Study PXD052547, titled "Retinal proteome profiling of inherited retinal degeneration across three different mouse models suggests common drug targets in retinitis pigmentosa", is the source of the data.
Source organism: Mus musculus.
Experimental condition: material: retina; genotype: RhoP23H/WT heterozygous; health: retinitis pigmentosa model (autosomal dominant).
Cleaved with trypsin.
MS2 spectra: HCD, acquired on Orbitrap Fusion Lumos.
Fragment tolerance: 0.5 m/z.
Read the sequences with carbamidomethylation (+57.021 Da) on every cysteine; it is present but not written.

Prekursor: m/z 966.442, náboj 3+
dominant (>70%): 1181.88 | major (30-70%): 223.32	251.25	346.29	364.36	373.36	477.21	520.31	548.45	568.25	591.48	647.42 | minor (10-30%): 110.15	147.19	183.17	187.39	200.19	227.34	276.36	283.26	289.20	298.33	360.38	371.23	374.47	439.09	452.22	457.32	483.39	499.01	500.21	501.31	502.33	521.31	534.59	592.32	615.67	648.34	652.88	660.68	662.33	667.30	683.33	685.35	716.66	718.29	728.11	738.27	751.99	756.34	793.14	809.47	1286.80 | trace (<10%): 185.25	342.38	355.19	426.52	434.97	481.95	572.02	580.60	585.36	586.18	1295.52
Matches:
- EPTEEVAGGSEGCQATLPICQYFPEK (90%)
Modifications: only the fixed ones
Bonds covered: 11 of 25
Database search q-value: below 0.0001
Source protein: Guanylate cyclase soluble subunit alpha-1 (Gucy1a1, Q9ERL9)
Measured neutral mass: 2896.304 Da
Marked peaks: y1+ = 147.19; y3+ = 373.36; y4+ = 520.31; y5+ = 683.33; y5++ = 342.38; y9++ = 591.48; b4+ = 457.32; b5+ = 586.18; b6+ = 685.35; b7+ = 756.34; b14++ = 716.66; b15++ = 751.99; y3-H2O+ = 355.19; b5-H2O+ = 568.25; b6-H2O+ = 667.30; b7-H2O+ = 738.27; y3+ iso1 = 374.47; y4+ iso1 = 521.31